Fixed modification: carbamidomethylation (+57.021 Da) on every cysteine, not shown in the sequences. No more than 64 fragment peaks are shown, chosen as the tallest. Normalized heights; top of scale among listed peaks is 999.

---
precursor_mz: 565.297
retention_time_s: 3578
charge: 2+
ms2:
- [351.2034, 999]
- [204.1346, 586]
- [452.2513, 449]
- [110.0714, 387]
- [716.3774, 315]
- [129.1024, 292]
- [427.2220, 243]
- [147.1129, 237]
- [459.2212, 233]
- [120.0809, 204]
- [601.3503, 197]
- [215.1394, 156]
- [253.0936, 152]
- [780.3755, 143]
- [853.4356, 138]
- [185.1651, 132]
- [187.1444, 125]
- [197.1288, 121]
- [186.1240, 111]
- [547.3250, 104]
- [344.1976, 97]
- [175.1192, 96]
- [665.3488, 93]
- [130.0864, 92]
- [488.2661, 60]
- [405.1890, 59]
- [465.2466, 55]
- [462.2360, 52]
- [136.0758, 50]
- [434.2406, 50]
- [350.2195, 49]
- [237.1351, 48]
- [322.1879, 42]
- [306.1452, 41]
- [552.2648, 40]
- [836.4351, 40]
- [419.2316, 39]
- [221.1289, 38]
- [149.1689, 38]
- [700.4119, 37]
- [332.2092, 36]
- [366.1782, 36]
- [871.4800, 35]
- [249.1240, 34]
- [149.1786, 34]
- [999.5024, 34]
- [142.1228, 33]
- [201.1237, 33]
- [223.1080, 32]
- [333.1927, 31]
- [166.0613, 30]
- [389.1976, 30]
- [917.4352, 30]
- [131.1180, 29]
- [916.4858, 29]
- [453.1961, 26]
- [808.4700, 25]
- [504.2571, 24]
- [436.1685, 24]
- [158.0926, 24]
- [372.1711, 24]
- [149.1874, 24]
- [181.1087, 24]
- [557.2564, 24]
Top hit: LVHDLVM(+15.99)MR [55%]; LVHDLVMM(+15.99)R [45%]
Taxon: Fusobacterium nucleatum
Fragment annotation for the first candidate:
m/z 110.0714: immonium H
m/z 158.0926: y1-NH3+
m/z 175.1192: y1+
m/z 185.1651: a2+
m/z 332.2092: b3-H2O+
m/z 350.2195: b3+
m/z 389.1976: y3-CH4SO+
m/z 427.2220: y7-CH4SO++
m/z 436.1685: y3-NH3+
m/z 453.1961: y3+
m/z 459.2212: y7++
m/z 465.2466: b4+
m/z 488.2661: y4-CH4SO+
m/z 552.2648: y4+
m/z 601.3503: y5-CH4SO+
m/z 665.3488: y5+
m/z 716.3774: y6-CH4SO+
m/z 780.3755: y6+
m/z 853.4356: y7-CH4SO+
m/z 917.4352: y7+

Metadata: Sample origin: Fusobacterium nucleatum subsp. nucleatum ATCC 23726. Sample details: strain: ATCC 23726; material: cells; genome: NZ_CP028109.1. Digest: trypsin. How were the spectra acquired? On Orbitrap Fusion, using HCD.